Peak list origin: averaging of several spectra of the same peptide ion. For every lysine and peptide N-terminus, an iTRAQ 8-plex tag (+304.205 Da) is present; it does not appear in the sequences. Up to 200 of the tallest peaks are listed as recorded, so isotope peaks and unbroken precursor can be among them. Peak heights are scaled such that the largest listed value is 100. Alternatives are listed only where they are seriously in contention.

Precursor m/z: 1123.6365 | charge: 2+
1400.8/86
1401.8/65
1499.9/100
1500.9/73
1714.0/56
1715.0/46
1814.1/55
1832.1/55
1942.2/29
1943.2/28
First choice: EVTIVNTGTVLQVGDGIAR (possible)
Peak labels: 1400.8 -> y14+; 1401.8 -> y14+ isotope; 1499.9 -> y15+; 1500.9 -> y15+ isotope; 1714.0 -> y17+; 1715.0 -> y17+ isotope; 1814.1 -> b15-NH3+

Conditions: This sample is of Arabidopsis thaliana origin. Precursor fragmentation: CID. The fragment scans are low resolution (about ±0.5 m/z).